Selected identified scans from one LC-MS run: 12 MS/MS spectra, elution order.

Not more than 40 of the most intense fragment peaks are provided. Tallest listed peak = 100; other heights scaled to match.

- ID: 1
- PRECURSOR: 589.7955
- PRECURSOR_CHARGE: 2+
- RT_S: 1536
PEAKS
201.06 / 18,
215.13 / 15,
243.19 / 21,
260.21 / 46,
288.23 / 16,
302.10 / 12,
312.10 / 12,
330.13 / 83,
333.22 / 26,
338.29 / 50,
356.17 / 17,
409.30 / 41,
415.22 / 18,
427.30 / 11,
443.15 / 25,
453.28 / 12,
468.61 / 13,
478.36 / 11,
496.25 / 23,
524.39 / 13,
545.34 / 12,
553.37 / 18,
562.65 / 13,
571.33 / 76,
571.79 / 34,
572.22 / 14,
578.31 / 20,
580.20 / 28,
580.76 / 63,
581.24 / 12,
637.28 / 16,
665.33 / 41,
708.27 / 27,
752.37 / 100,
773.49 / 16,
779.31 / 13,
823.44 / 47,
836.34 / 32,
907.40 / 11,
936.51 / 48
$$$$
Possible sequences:
  EILASSGESSAK - 0.90
Modifications: none; Mass error: -5.3 ppm; Explained intensity: 50%; Backbone bonds with an ion: 5 of 11; Source protein: Intraflagellar transport protein 172 homolog (AB1Y20_003923, A0AB34J579); Position in protein: 1494-1505; Taxon: Prymnesium parvum; Order taken from the database: E1-I2, G7-K12
Fragment annotation: {"y8": 752.37, "precursor-H2O++": 580.76, "b3-H2O": 338.29, "y10": 936.51, "y9": 823.44, "y7": 665.33, "b4-H2O": 409.30, "y7++": 333.22, "b5-H2O": 496.25, "b2": 243.19, "y6": 578.31, "y2-NH3": 201.06, "b3": 356.17, "y3-NH3": 288.23, "a2": 215.13, "b4": 427.30}

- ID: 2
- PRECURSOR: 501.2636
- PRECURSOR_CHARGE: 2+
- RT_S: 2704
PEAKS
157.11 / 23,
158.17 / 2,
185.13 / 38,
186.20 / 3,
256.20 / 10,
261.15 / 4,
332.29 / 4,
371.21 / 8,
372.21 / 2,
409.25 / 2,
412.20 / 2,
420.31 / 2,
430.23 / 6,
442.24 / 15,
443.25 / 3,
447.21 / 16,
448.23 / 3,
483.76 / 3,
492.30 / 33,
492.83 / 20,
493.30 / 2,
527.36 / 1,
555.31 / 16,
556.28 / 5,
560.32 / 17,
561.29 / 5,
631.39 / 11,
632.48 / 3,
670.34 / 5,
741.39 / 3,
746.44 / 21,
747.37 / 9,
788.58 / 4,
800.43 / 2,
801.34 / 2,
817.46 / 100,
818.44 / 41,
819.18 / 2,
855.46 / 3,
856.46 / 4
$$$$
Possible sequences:
  AIADALDANK - 0.99
Modifications: none; Mass error: -6.3 ppm; Explained intensity: 90%; Backbone bonds with an ion: 8 of 9; Source protein: Uncharacterized protein (AB1Y20_004064, A0AB34J6S8); Position in protein: 192-201; Taxon: Prymnesium parvum; Order taken from the database: A1-I2
Fragment annotation: {"y8": 817.46, "y8 M+1": 818.44, "b2": 185.13, "precursor-H2O++": 492.30, "a2": 157.11, "y7": 746.44, "y5": 560.32, "y4": 447.21, "b6": 555.31, "b5": 442.24, "y6": 631.39, "b3": 256.20, "y7 M+1": 747.37, "b4": 371.21, "y4-NH3": 430.23, "b6 M+1": 556.28, "y5 M+1": 561.29, "b7": 670.34, "y3": 332.29, "y2": 261.15, "y4 M+1": 448.23, "b9": 855.46, "y6 M+1": 632.48, "b8": 741.39, "b5 M+1": 443.25, "y8++": 409.25, "y8-NH3": 800.43, "b4 M+1": 372.21}

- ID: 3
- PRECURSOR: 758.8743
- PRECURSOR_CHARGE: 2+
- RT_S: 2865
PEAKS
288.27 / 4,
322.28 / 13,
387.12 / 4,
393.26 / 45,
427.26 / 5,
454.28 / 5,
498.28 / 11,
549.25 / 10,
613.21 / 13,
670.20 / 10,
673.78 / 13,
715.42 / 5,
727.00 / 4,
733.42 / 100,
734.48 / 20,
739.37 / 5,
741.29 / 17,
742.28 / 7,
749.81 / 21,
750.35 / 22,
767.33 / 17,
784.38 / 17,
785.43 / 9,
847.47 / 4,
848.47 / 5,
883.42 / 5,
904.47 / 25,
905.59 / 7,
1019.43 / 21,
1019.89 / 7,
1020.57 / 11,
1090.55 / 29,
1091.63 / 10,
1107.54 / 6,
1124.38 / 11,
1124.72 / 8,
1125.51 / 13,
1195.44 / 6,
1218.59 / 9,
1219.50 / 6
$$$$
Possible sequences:
  VAQQADGNPSGVAFR - 0.99
Modifications: none; Mass error: -5.9 ppm; Explained intensity: 79%; Backbone bonds with an ion: 10 of 14; Source protein: BRCT domain-containing protein (AB1Y20_016326, A0AB34IFW0); Position in protein: 157-171; Taxon: Prymnesium parvum; Order taken from the database: V1-A2, P9-S10, G11-V12, F14-R15
Fragment annotation: {"y7": 733.42, "y3": 393.26, "y11": 1090.55, "y9": 904.47, "y10": 1019.43, "precursor-H2O++": 749.81, "y7 M+1": 734.48, "b8": 784.38, "b8-NH3": 767.33, "y2": 322.28, "b6": 613.21, "y13++": 673.78, "b12": 1124.38, "b5": 498.28, "y11 M+1": 1091.63, "y5": 549.25, "b7": 670.20, "y12": 1218.59, "b8 M+1": 785.43, "y9 M+1": 905.59, "b12-NH3": 1107.54, "y12 M+1": 1219.50, "b13": 1195.44, "b4": 427.26, "y7-H2O": 715.42, "y8": 847.47}

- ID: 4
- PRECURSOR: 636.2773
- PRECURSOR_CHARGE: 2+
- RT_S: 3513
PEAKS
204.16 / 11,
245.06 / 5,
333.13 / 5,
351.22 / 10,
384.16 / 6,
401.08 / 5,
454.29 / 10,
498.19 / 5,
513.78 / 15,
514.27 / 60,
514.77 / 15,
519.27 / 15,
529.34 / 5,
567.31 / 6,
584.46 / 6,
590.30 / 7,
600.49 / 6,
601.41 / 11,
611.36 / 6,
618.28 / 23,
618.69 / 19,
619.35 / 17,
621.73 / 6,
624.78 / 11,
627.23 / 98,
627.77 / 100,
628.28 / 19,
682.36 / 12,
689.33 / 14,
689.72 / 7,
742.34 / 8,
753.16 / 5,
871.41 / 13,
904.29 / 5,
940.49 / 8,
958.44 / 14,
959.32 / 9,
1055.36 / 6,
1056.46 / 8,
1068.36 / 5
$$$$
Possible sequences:
  QGGASEDEFFGK - 0.99
Modifications: none; Mass error: -5.1 ppm; Explained intensity: 33%; Backbone bonds with an ion: 6 of 11; Source protein: Protein-serine/threonine phosphatase (AB1Y20_019974, A0AB34JW18); Position in protein: 89-100; Taxon: Prymnesium parvum; Order taken from the database: Q1-A4, D7-E8, G11-K12
Fragment annotation: {"precursor-H2O++": 627.77, "y8": 958.44, "y7": 871.41, "y2": 204.16, "y3": 351.22, "y8 M+1": 959.32, "y6": 742.34, "y8-H2O": 940.49, "b5-NH3": 384.16, "y4": 498.19, "b10": 1068.36, "y3-H2O": 333.13, "b9-NH3": 904.29, "b5": 401.08}

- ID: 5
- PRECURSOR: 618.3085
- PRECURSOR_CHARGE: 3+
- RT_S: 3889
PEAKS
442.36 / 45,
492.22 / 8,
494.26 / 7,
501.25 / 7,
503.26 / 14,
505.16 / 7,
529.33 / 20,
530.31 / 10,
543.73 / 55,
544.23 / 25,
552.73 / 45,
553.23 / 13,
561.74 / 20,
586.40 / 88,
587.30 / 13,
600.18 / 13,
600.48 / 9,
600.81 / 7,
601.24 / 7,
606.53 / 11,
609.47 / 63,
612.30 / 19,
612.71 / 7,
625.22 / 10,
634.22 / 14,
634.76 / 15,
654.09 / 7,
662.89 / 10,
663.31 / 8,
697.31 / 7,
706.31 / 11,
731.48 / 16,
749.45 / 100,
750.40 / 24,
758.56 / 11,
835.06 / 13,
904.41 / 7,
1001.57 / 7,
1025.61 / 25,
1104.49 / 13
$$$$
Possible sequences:
  KADVSAGSGMTVYGSPLGR - 0.90
Modifications: none; Mass error: -6.1 ppm; Explained intensity: 62%; Backbone bonds with an ion: 7 of 18; Source protein: Protein kinase domain-containing protein (AB1Y20_012103, A0AB34IQ98); Position in protein: 41-59; Taxon: Prymnesium parvum; Order taken from the database: K1-S5, A6-M10, P16-R19
Fragment annotation: {"y7": 749.45, "y6": 586.40, "b12-H2O++": 543.73, "y4": 442.36, "b12++": 552.73, "y7 M+1": 750.40, "y5": 529.33, "y7-H2O": 731.48, "b13++": 634.76, "b11++": 503.26, "b12": 1104.49, "y6 M+1": 587.30, "b15++": 706.31, "b14++": 662.89, "b14-H2O++": 654.09, "b15-H2O++": 697.31, "b5": 501.25, "b10": 904.41, "b11-H2O++": 494.26}

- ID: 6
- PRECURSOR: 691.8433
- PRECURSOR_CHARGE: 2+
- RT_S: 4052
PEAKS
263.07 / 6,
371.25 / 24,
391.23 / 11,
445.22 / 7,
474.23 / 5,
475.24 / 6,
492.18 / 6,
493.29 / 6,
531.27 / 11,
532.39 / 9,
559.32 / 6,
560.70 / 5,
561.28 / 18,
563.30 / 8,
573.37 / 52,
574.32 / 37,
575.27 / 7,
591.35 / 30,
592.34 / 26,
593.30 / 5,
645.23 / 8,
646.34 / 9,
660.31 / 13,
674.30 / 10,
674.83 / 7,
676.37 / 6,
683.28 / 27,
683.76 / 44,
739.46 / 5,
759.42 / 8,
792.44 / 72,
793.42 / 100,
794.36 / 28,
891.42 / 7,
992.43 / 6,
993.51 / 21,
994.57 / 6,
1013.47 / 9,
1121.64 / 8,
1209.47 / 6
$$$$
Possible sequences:
  YVQTVFNC(+57.02)PVR - 0.99
Modifications: carbamidomethylation on C8; Mass error: -6.7 ppm; Explained intensity: 44%; Backbone bonds with an ion: 7 of 10; Source protein: AMP-dependent synthetase/ligase domain-containing protein (AB1Y20_002949, A0AB34JAL9); Position in protein: 414-424; Taxon: Prymnesium parvum; Order taken from the database: Y1-V2, P9-R11
Fragment annotation: {"y6": 792.44, "b5-H2O": 573.37, "precursor-NH3++": 683.76, "b5": 591.35, "y3": 371.25, "y4": 531.27, "b3": 391.23, "a5": 563.30, "y5": 645.23, "y7": 891.42, "y8": 992.43, "b4": 492.18, "b2": 263.07, "b4-NH3": 475.24, "y9++": 560.70, "b4-H2O": 474.23}

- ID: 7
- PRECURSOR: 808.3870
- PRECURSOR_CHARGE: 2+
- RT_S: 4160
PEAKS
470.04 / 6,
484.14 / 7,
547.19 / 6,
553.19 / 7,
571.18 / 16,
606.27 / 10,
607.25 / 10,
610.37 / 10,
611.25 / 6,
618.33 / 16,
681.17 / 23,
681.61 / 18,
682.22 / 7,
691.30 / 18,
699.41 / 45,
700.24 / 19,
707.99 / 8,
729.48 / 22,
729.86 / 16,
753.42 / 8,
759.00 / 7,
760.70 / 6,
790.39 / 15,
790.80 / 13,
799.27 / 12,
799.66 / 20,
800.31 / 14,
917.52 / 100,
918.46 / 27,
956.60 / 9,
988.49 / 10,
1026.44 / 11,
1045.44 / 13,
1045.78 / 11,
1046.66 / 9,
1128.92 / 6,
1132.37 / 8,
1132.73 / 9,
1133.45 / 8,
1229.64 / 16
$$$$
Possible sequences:
  ASPDLSGAPMASINER - 0.90
Modifications: none; Mass error: -4.8 ppm; Explained intensity: 57%; Backbone bonds with an ion: 6 of 15; Source protein: Major facilitator superfamily (MFS) profile domain-containing protein (AB1Y20_009037, A0AB34K3P3); Position in protein: 327-342; Taxon: Prymnesium parvum; Order taken from the database: A1-S2, P3-L5, P9-A11, S12-R16
Fragment annotation: {"y8": 917.52, "b8": 699.41, "y8 M+1": 918.46, "y13++ or b8-H2O": 681.17, "y14++": 729.48, "precursor-H2O++": 799.66, "b8 M+1": 700.24, "y5": 618.33, "b6": 571.18, "y10": 1045.44, "b7-H2O": 610.37, "y9": 988.49, "y11": 1132.73, "b5": 484.14, "b6-H2O": 553.19}

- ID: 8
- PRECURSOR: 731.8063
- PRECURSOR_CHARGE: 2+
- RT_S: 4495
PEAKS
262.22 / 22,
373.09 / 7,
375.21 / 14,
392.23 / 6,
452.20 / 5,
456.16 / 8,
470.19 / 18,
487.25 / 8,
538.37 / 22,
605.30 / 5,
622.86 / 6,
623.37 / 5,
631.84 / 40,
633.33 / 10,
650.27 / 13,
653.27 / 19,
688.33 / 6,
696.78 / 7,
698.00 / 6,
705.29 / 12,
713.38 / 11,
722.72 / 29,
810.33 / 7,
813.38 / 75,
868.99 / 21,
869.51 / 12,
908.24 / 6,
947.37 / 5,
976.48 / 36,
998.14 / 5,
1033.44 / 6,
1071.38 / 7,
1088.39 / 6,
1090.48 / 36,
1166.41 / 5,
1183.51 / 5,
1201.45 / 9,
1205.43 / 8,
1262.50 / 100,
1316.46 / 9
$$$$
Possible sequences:
  SLGDNYC(+57.02)DYIDK - 0.99
Modifications: carbamidomethylation on C7; Mass error: -6.9 ppm; Explained intensity: 81%; Backbone bonds with an ion: 11 of 11; Source protein: GH16 domain-containing protein (AB1Y20_003071, A0AB34JCJ9); Position in protein: 637-648; Taxon: Prymnesium parvum; Order taken from the database: none
Fragment annotation: {"y10": 1262.50, "y6": 813.38, "y10++": 631.84, "y7": 976.48, "y8": 1090.48, "precursor-H2O++": 722.72, "y4": 538.37, "y2": 262.22, "y5": 653.27, "b5-NH3": 470.19, "y3": 375.21, "b6": 650.27, "b6-NH3": 633.33, "b11": 1316.46, "b10": 1201.45, "y9": 1205.43, "b5": 487.25, "b7": 810.33, "b4": 373.09, "b9-NH3": 1071.38, "y11++": 688.33, "b9": 1088.39, "b8-NH3": 908.24, "y10-H2O++": 622.86, "b10-H2O": 1183.51}

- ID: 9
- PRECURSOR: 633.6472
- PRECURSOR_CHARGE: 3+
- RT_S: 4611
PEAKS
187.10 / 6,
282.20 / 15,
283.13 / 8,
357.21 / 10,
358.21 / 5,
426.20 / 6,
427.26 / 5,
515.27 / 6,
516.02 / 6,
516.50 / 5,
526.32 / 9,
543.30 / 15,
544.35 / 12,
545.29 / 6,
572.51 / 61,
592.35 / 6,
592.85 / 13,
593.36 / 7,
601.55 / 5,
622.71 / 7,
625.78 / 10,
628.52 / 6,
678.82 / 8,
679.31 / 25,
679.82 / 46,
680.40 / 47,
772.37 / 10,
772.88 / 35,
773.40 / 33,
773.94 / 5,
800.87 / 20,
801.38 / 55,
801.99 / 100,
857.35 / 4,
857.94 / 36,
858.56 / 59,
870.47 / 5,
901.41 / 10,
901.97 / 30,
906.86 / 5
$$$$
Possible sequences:
  VSLGWSSPSEPNHVFQK - 0.90
Modifications: none; Mass error: -6.6 ppm; Explained intensity: 15%; Backbone bonds with an ion: 7 of 16; Order taken from the database: V1-S2, S6-S9, N12-K17
Fragment annotation: {"y12++": 679.31, "y14++": 800.87, "b5 or y9++": 543.30, "b3-H2O": 282.20, "b9": 901.41, "b4": 357.21, "y6": 772.37, "b10++": 516.02, "b2": 187.10}

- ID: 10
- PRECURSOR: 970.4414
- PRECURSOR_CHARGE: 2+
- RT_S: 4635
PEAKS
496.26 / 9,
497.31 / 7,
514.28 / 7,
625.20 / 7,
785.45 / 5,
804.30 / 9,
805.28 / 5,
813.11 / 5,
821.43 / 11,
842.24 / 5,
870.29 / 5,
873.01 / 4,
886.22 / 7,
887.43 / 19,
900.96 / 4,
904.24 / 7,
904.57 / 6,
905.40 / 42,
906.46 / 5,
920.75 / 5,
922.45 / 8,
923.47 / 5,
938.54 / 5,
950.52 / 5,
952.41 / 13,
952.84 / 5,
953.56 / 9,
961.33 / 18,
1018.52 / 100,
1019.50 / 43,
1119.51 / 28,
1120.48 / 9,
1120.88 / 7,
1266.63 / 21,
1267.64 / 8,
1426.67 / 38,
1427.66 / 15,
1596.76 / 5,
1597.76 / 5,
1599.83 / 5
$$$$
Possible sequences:
  TNQGIC(+57.02)FTPGPAAEDAYK - 0.90
Modifications: carbamidomethylation on C6; Mass error: -5.1 ppm; Explained intensity: 63%; Backbone bonds with an ion: 5 of 17; Source protein: Uncharacterized protein (AB1Y20_014405, A0AB34IGP9); Position in protein: 150-167; Taxon: Prymnesium parvum; Order taken from the database: T1-Q3, G4-I5, P9-K18
Fragment annotation: {"y10": 1018.52, "b8-NH3": 905.40, "y13": 1426.67, "y11": 1119.51, "y12": 1266.63, "precursor-H2O++": 961.33, "b7": 821.43, "y11 M+1": 1120.48, "b7-NH3": 804.30, "y4 or b5-H2O": 496.26, "y12 M+1": 1267.64, "b8": 922.45, "b5": 514.28, "b7-NH3 M+1": 805.28, "b8-NH3 M+1": 906.46, "b8 M+1": 923.47, "y15": 1596.76, "y15 M+1": 1597.76}

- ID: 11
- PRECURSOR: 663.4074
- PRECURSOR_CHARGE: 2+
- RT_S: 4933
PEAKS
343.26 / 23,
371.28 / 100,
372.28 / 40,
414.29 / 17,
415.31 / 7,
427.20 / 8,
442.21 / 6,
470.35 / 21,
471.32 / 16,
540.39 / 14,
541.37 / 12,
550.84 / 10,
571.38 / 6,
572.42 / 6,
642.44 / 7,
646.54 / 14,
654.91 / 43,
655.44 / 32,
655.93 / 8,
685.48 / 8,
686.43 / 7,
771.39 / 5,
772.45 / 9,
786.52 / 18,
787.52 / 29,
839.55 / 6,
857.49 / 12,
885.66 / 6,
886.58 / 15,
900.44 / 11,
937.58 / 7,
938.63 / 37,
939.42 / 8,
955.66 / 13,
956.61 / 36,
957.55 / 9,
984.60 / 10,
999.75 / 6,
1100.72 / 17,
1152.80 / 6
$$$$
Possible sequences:
  LITLVTNTVPVR - 0.99
Modifications: none; Mass error: -5.7 ppm; Explained intensity: 39%; Backbone bonds with an ion: 6 of 11; Order taken from the database: L1-L4, P10-R12
Fragment annotation: {"y3": 371.28, "b9-NH3": 938.63, "y6++": 343.26, "y4": 470.35, "y7": 786.52, "b5": 540.39, "b9": 955.66, "y6": 685.48, "b9-H2O": 937.58, "b8-NH3": 839.55, "y8": 885.66, "y5": 571.38}

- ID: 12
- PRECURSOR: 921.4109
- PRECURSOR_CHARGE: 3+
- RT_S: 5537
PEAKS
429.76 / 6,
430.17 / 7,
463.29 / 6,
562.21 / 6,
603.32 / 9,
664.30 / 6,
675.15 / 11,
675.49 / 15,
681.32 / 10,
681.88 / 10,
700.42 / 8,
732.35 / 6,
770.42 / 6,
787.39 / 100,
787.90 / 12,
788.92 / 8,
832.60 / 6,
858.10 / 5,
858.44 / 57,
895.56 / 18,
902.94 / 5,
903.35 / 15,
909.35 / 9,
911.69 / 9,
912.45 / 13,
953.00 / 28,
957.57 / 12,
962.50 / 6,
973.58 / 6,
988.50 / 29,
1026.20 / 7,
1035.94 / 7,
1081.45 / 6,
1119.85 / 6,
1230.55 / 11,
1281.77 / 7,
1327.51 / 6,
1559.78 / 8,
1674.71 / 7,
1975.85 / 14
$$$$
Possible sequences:
  IYGELVGYGANSDGYDMVAPSGEGGQR - 0.90
Modifications: none; Mass error: -6.5 ppm; Explained intensity: 65%; Backbone bonds with an ion: 11 of 26; Source protein: Nodulation protein E (AB1Y20_014637, A0AB34IBD7); Position in protein: 305-331; Taxon: Prymnesium parvum; Order taken from the database: I1-E4, L5-V6, G9-Y15, P20-S21, G22-G25, Q26-R27
Fragment annotation: {"y8": 787.39, "y9": 858.44, "b19++": 988.50, "b18++": 953.00, "b8": 895.56, "b17++": 903.35, "b6": 675.49, "b19": 1975.85, "y10": 957.57, "b25++": 1230.55, "y6": 603.32, "b15": 1559.78, "b16": 1674.71, "y9++": 429.76, "b7": 732.35, "b4": 463.29}

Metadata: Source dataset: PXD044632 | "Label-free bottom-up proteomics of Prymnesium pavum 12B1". Sampled organism(s): Prymnesium parvum. The sample: strain: 12B1; material: lyophilized cell pellet; extract: tryptic peptides (urea/SDS lysate). Digestion: trypsin. Note that the data were acquired on Orbitrap Fusion with CID fragmentation. The fragment scans are low resolution (about ±0.5 m/z).